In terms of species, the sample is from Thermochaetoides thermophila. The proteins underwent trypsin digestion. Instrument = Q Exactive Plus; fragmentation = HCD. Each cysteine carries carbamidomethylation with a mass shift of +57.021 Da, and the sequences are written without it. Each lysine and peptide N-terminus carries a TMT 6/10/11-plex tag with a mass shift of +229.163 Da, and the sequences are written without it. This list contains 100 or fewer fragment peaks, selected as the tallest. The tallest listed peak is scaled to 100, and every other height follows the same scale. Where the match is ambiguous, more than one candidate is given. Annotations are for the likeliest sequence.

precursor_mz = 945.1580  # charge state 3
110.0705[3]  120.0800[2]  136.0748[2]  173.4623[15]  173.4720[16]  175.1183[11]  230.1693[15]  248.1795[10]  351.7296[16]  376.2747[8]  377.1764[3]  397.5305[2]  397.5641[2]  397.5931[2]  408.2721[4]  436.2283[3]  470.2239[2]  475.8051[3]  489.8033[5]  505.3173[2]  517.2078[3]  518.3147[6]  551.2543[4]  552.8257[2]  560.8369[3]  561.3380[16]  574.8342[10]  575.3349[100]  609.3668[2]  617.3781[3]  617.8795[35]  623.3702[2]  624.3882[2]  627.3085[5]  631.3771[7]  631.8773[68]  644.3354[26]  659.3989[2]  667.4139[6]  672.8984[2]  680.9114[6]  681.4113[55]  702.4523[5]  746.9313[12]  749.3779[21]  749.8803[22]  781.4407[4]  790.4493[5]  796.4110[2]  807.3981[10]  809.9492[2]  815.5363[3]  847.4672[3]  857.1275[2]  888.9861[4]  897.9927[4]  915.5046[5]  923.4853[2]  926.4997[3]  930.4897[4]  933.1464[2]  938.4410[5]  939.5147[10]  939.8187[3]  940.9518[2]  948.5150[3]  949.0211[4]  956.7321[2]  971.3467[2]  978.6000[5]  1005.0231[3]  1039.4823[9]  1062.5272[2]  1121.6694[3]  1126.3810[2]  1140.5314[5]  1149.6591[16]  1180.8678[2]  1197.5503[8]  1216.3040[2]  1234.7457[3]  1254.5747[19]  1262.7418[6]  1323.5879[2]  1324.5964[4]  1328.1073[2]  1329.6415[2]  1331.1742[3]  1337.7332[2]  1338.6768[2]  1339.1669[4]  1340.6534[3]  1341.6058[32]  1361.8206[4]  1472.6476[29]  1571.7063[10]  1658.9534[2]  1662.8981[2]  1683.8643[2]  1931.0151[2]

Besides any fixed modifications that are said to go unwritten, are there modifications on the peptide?
No, nothing to report.

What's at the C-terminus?
R, that is, arginine.

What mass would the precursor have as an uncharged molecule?
Neutral mass = 3 × (m/z − 1.00728) = 2832.452 Da.

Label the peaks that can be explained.
175.12: y1 +R
377.18: y3 +SD
644.34: y6 +PGL
807.40: y7 +Y
938.44: y8 +M
1039.48: y9 +T
1140.53: y10 +T
1197.55: y11 +G
1254.57: y12 +G
1341.61: y13 +S
1472.65: y14 +M
1571.71: y15 +V
702.45: b2 +KD
351.73: b2++
815.54: b3 +L
408.27: b3++
978.60: b4 +Y
489.80: b4++
518.31: b5++ +G
1149.66: b6 +N
575.33: b6++
1262.74: b7 +I
631.88: b7++
1361.82: b8 +V
681.41: b8++
746.93: b9++ +M
790.45: b10++ +S
847.47: b12++ +GG
897.99: b13++ +T
948.52: b14++ +T
627.31: y6-NH3
1323.59: y13-H2O
623.37: b7-NH3++
672.90: b8-NH3++
781.44: b10-H2O++
809.95: b11-H2O++
888.99: b13-H2O++
939.51: b14-H2O++
1005.02: b15-H2O++
1121.67: a6
1234.75: a7
470.22: int(PGLSD)
136.07: imm Y
230.17: intact tag
949.02: b14++ iso1
1324.60: y13-H2O iso1

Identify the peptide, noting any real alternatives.
  KDLYGNIVMSGGTTMYPGLSDR (0.99)